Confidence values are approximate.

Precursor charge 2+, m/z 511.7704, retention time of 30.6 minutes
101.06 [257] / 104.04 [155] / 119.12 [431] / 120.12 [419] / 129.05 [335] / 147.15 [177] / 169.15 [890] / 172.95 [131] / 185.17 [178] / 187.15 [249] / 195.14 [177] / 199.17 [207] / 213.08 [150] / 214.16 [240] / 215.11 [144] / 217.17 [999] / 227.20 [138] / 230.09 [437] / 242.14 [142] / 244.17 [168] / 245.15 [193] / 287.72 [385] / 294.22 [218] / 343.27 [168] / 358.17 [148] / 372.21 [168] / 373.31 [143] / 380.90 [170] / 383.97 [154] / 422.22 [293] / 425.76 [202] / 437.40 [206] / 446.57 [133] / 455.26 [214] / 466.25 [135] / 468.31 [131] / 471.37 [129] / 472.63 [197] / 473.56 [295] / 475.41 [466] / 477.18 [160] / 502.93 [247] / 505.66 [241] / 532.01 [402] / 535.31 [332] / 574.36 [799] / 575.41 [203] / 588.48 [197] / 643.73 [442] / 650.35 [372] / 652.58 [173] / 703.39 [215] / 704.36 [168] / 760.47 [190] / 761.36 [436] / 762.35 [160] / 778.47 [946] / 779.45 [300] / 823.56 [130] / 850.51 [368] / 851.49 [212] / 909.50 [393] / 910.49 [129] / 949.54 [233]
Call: LMQDIGAFK
Estimated probability: 99%
Mods: none
Chemical formula: C46H75N11O13S
Monoisotopic mass: 1021.5267 Da
Bond coverage: 7 of 8
From protein: Phenylalanine--tRNA ligase beta subunit (pheT, B8I1X1)
Neutral mass: 1021.526 Da
Annotated peaks:
- Imm-M, 104.04
- Imm-F, 120.12
- y1-H2O, 129.05
- y1, 147.15
- a2, 217.17
- b2-H2O, 227.20
- b2, 245.15
- y2, 294.22
- y4, 422.22
- y8^2, 455.26
- precursor-H2O^2, 502.93
- y5, 535.31
- y6, 650.35
- y7, 778.47
- y7+i, 779.45
- y8, 909.50
- y8+i, 910.49

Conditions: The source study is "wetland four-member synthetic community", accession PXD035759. Experimental condition: organism: Ruminiclostridium cellulolyticum + Desulfovibrio vulgaris + Methanospirillum hungatei + Methanosaeta concilii; strain: H10 + Hildenborough + JF-1 + GP6; material: cells (quad-culture cell pellet); medium: modified VM medium with 10 g/L cellulose. The digestion used trypsin. The mass spectrometer used was LTQ Orbitrap Elite, with HCD as the fragmentation method. Low-resolution MS/MS; allow 0.5 m/z on fragment masses.